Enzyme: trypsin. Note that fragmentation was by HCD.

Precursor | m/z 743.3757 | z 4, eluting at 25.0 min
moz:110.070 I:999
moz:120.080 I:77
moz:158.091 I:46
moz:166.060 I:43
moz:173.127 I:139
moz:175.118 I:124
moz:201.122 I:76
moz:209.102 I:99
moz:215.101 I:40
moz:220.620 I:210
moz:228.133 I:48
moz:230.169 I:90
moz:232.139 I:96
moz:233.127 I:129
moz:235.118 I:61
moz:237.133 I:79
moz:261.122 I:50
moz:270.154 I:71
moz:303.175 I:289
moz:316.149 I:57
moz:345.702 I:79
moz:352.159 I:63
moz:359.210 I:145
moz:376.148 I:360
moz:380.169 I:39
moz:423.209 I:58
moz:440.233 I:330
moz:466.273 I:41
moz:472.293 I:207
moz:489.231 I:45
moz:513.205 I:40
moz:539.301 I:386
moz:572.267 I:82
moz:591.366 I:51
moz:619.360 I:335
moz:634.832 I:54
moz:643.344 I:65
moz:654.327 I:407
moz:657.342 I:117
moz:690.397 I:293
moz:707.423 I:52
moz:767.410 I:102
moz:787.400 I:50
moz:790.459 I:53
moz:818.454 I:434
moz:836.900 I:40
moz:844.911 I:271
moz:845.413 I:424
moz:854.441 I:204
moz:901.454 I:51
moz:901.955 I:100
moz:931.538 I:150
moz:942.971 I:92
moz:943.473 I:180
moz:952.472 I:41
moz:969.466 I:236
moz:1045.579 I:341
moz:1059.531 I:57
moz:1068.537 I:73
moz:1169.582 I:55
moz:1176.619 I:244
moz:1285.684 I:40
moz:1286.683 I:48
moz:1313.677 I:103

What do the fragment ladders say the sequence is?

The neutral mass of the precursor (m/z 743.3757, 4+) is 2969.474 Da.

Reading from the C-terminal end, the y series starts at water plus a proton (19.018):
y1 175.118: +156.100 = R
y2 232.139: +57.021 = G
y3 303.175: +71.036 = A
y4 440.233: +137.058 = H
y5 539.301: +99.068 = V
y6 654.327: +115.026 = D
y7 767.410: +113.083 = L/I
y8 854.441: +87.031 = S
y9 969.466: +115.025 = D
y10 1068.537: +99.071 = V
y11 1169.582: +101.045 = T
End of the y ladder to MH+: 1800.90 = an unassigned stretch

With a proton (1.007) as the starting point, the b ladder from the N-terminus reads:
b1 359.210: +358.203 = E with the terminal +229.16
b2 472.293: +113.083 = L/I
b3 619.360: +147.067 = F
b4 690.397: +71.037 = A
b5 818.454: +128.057 = Q
b6 931.538: +113.084 = L/I
b7 1045.579: +114.041 = N
b8 1176.619: +131.040 = M
b9 1313.677: +137.058 = H

Between the cleavages of b 1313.677 and y 1169.582, by the precursor mass: 488.23 = an unassigned stretch

These steps get as far as [TMT6plex]-ELFAQLNMH[488.23 Da]TVDSLDVHAGR, leaving the gaps open. Mass does not tell L from I, so L stands for either.

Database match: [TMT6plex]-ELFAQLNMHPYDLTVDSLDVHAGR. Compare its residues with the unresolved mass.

The gap of 488.23 is PYDL, calculated 488.227.
The whole peptide comes to 2969.491 Da, against 2969.474 measured.

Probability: 0.99
Ions assigned: imm(H) at 110.070, b5 at 818.454, b12^2 isotope at 845.413, y6 at 654.327, y5 at 539.301, internal PYD at 376.148, b7 at 1045.579, b3 at 619.360, y4 at 440.233, b4 at 690.397, y3 at 303.175, b12^2 at 844.911, b8 at 1176.619, y9 at 969.466, y4^2 at 220.620, b2 at 472.293, y8 at 854.441, b14-H2O^2 isotope at 943.473, b6 at 931.538, b1 at 359.210, internal TV-CO at 173.127, internal PY-CO at 233.127, y1 at 175.118, b9^2 at 657.342, b9 at 1313.677, y7 at 767.410, b13^2 isotope at 901.955, internal HA at 209.102, y2 at 232.139, b14-H2O^2 at 942.971, intact tag at 230.169, internal VH at 237.133, imm(F) at 120.080, internal TV at 201.122, y10 at 1068.537, y5^2 at 270.154, internal DVH at 352.159, internal HP at 235.118, y4-NH3 at 423.209, internal TVD at 316.149, y11 at 1169.582, a5 at 790.459, b13^2 at 901.454, a3 at 591.366, internal PY at 261.122, b11^2 at 787.400, internal LN at 228.133, a9 isotope at 1286.683, y1-NH3 at 158.091, internal PYDL at 489.231, internal VD at 215.101, internal HPYD at 513.205, a9 at 1285.684